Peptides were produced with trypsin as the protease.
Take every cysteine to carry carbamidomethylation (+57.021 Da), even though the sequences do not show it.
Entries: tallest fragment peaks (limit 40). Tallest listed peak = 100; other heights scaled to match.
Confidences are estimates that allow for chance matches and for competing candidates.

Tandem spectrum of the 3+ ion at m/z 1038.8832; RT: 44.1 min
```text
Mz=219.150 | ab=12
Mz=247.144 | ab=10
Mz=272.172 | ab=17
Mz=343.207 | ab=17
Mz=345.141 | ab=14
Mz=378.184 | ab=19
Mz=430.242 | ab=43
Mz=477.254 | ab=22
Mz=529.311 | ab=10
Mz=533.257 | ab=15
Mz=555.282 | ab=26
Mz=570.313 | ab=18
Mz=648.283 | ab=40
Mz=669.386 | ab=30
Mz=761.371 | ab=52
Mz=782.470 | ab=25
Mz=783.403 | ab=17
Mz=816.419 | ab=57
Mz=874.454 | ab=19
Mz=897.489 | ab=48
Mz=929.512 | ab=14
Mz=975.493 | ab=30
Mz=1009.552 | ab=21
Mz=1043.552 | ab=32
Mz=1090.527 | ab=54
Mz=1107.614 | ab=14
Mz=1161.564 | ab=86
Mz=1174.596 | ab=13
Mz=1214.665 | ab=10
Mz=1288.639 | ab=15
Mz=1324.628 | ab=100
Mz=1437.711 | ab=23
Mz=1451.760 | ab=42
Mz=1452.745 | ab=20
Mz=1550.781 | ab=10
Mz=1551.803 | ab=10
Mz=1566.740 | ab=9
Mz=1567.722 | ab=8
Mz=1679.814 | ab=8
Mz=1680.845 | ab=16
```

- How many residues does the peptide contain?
  Peptide length = 28 residues.

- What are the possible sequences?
  VLLEDVIDPITNEILLYADTLIDEEGAK 0.99

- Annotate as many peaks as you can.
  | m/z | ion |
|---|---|
| 533.257 | y(5) |
| 648.283 | y(6) |
| 761.371 | y(7) |
| 874.454 | y(8) |
| 975.493 | y(9) |
| 1090.527 | y(10) |
| 1161.564 | y(11) |
| 1324.628 | y(12) |
| 1437.711 | y(13) |
| 1550.781 | y(14) |
| 570.313 | b(5) |
| 669.386 | b(6) |
| 782.470 | b(7) |
| 897.489 | b(8) |
| 1107.614 | b(10) |
| 1451.760 | b(13) |
| 345.141 | int TNE |

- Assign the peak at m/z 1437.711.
  m/z 1437.711: y(13), the last 13 residues (LYADTLIDEEGAK), charge 1+.

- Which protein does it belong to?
  Bifunctional DNA-directed RNA polymerase subunit beta-beta' (rpoBC, O25806, Helicobacter pylori), residues 2208 to 2235.